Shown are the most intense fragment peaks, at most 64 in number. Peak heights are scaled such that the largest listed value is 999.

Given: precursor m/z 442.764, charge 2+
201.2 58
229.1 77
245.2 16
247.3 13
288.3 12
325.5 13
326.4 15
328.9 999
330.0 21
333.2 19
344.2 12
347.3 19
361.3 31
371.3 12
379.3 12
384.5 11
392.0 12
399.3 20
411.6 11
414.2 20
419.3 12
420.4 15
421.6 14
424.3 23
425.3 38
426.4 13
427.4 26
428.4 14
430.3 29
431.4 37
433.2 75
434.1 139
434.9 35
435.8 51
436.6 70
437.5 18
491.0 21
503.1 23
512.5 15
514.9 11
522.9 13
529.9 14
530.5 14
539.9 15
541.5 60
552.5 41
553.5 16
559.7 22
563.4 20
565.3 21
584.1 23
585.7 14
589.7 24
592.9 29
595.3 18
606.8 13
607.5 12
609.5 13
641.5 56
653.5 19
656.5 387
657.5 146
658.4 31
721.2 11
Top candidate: DIPLITGR
P(correct): 80%
Labelled peaks: 201.2 a2, 229.1 b2, 328.9 y6 2+, 434.1 parent-H2O 2+, 541.5 y5-H2O, 552.5 b5, 553.5 b5 M+1, 656.5 y6, 657.5 y6 M+1

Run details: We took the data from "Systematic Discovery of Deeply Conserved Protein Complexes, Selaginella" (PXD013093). The sample was sourced from Selaginella moellendorffii. Sample conditions: run type: fraction series; material: green tissue; extract: native protein extract, size exclusion chromatography; fraction: SEC fraction 26. Digestion protease: trypsin. Note that the instrument was Orbitrap Fusion Lumos. Low-resolution MS/MS; allow 0.5 m/z on fragment masses.